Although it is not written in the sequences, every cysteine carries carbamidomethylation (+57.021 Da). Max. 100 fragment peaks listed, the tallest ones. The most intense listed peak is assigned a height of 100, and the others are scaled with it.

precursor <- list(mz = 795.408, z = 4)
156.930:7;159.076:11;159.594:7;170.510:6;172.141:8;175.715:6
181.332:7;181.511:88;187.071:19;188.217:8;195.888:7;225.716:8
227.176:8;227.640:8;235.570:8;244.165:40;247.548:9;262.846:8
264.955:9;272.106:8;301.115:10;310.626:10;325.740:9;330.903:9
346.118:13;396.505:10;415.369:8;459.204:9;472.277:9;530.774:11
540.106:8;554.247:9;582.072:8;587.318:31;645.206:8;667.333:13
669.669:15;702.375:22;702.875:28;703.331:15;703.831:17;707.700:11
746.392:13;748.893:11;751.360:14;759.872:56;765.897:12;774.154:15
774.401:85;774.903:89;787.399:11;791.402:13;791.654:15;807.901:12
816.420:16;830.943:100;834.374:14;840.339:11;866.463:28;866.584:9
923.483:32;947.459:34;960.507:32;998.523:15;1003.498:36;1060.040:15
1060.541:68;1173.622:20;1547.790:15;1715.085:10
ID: GENPGEHILILCNAIGSPVDSKYIEVEPK, high
PTMs: only the fixed ones
Formula: C140H224N36O46S
Calculated monoisotopic mass: 3177.6016 Da
Share of listed intensity explained: 64%
Bond coverage: 13 of 28
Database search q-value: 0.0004
Protein match: Intraflagellar transport protein 121 (CHLRE_11g475000v5, A8JFR3)
Residues: 396-424
Taxon: Chlamydomonas reinhardtii
Observed mass: 3177.603 Da
Labelled peaks: 159.076 [a2] | 187.071 [b2] | 227.176 [internal-IL] | 244.165 [y2] | 301.115 [b3] | 346.118 [internal-CNA] | 459.204 [internal-LCNA] | 472.277 [y4] | 530.774 [b10 2+] | 587.318 [b11 2+] | 667.333 [b12 2+] | 702.375 [y12 2+] | 702.875 [y12 2+ 13C] | 748.893 [y27 4+] | 751.360 [b14-NH3 2+] | 759.872 [b14 2+] | 774.401 [y14 2+] | 774.903 [y14 2+ 13C] | 807.901 [b15-NH3 2+] | 816.420 [b15 2+] | 830.943 [y15 2+] | 834.374 [b8] | 866.463 [y16 2+] | 923.483 [y17 2+] | 947.459 [b9] | 1003.498 [y18 2+] | 1060.040 [y19 2+] | 1060.541 [b10] | 1173.622 [b11] | 1547.790 [y14]

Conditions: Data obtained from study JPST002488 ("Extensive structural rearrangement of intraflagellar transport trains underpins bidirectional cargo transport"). Sample species: Chlamydomonas reinhardtii. The study determines the structure of retrograde intraflagellar transport trains in Chlamydomonas cilia using cryo-electron tomography and in situ cross-linking mass spectrometry. Cilia from a temperature-sensitive dynein-2 mutant, shifted to the restrictive temperature to enrich retrograde trains, were cross-linked with DSSO during deciliation. Size-exclusion fractions of the digest were analysed by LC-MS in two independent preparations. Recorded for this sample: strain: CC-4422 (dhc1b-3, mt+); genotype: dhc1b-3 temperature-sensitive dynein-2 heavy chain mutant; material: cilia; treatment: 34 °C for 10 hours, in situ DSSO cross-linking; medium: Tris-acetate-phosphate (TAP); extract: DSSO cross-linked peptides, size exclusion chromatography fraction; fraction: SEC A4. The digest was prepared with trypsin. Mass spectrometer used: Orbitrap Eclipse.